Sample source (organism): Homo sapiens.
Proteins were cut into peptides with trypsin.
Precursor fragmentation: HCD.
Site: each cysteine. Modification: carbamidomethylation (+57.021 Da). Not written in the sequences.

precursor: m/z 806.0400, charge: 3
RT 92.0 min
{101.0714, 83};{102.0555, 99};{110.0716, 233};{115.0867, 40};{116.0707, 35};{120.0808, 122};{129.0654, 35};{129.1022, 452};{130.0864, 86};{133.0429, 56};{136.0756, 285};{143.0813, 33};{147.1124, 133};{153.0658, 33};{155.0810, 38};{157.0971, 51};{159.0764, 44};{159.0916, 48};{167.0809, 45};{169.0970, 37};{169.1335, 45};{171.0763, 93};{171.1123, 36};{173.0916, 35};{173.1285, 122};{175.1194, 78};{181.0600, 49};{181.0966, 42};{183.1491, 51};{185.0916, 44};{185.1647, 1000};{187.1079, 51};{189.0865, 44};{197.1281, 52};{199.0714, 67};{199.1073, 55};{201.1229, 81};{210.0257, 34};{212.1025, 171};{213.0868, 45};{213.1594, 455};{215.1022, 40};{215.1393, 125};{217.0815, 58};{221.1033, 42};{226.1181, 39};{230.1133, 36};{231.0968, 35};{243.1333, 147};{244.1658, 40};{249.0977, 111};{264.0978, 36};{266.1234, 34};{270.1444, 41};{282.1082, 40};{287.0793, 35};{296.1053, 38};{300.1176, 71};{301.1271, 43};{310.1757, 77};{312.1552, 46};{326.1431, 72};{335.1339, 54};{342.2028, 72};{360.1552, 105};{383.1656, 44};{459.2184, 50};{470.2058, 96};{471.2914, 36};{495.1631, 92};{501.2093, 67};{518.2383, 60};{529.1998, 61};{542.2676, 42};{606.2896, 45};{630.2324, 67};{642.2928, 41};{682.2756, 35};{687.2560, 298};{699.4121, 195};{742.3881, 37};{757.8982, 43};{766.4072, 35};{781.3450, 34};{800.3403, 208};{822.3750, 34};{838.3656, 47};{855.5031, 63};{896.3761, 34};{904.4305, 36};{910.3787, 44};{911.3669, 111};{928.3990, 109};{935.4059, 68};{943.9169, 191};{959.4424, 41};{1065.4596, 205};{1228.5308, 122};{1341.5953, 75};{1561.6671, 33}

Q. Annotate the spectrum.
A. 147.1124 y1 +K, 310.1757 y2 +Y, 470.2058 y3 +C, 630.2324 y4 +C, 687.2560 y5 +G, 800.3403 y6 +I, 928.3990 y7 +Q, 1065.4596 y8 +H, 1228.5308 y9 +Y, 1341.5953 y10 +L, 781.3450 y12^2+ +GY, 838.3656 y13^2+ +N, 943.9169 y15^2+ +PN, 213.1594 b2 +VL, 342.2028 b3 +E, 129.1022 y1-H2O, 130.0864 y1-NH3, 911.3669 y7-NH3, 935.4059 y15-NH3^2+, 185.1647 a2, 171.0763 internal-ST-H2O, 171.1123 internal-IG, 181.0966 internal-TP-H2O, 189.0865 internal-ST, 199.0714 internal-ES-H2O, 199.1073 internal-TP, 212.1025 internal-PN, 215.1393 internal-LE-CO, 217.0815 internal-ES, 243.1333 internal-LE, 266.1234 internal-HQ, 301.1271 internal-YH, 326.1431 internal-PNN, 335.1339 internal-NGY, 383.1656 internal-PNNG, 542.2676 internal-LYHQ, 101.0714 Imm-Q, 102.0555 Imm-E, 110.0716 Imm-H, 133.0429 Imm-C(cam), 136.0756 Imm-Y

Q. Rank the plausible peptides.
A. VLESTPNNGYLYHQIGCCYK - 0.99